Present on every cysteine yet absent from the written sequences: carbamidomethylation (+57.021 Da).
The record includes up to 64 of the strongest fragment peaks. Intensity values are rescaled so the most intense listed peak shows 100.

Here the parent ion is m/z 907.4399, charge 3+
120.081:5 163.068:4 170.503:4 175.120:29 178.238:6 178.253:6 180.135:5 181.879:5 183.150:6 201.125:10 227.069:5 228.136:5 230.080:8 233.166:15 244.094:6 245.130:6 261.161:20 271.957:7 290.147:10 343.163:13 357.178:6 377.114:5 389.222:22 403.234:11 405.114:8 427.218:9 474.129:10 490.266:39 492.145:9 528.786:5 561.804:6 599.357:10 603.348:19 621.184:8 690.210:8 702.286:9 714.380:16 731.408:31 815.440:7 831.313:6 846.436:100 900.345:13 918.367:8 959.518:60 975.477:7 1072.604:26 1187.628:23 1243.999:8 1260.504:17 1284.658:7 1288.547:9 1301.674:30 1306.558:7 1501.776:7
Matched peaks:
175.12,y1 +R
290.15,y2 +D
403.23,y3 +I
490.27,y4 +S
603.35,y5 +I
731.41,y6 +Q
846.44,y7 +D
959.52,y8 +I
1072.60,y9 +L
1187.63,y10 +D
1301.67,y11 +N
1501.78,y13 +SI
261.16,b2 +FL
389.22,b3 +Q
599.36,b5 +PI
815.44,b7 +SE
975.48,b8 +C
1306.56,b11 +DES
714.38,y6-NH3
1284.66,y11-NH3
1288.55,b11-H2O
233.17,a2
201.13,IS internal
228.14,IN internal
230.08,ND internal
244.09,DQ internal
343.16,IND internal
357.18,IDQ internal
377.11,SEC internal
427.22,PISE internal
492.15,SECD internal
120.08,imm(F)
Suggested sequence: FLQPISECDESINDLIDQISIDR (prob. 99%)
Formula: C116H186N30O43S; Monoisotopic mass: 2719.3011 Da; Precursor error: -1.2 ppm; Share of listed intensity explained: 79%; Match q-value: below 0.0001; Species: Caenorhabditis elegans; Neutral mass: 2719.298 Da

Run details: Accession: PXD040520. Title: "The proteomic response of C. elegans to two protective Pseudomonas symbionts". Material from Caenorhabditis elegans was analysed. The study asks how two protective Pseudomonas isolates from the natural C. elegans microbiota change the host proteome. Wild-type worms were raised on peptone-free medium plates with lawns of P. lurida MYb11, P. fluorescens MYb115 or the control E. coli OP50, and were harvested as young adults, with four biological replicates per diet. The sample: material: whole body; genotype: wild type; treatment: Pseudomonas lurida MYb11; time: 12 h post L4 (young adult); medium: peptone-free medium plates. Digested with trypsin. Acquisition details: instrument Orbitrap Fusion Lumos, fragmentation HCD.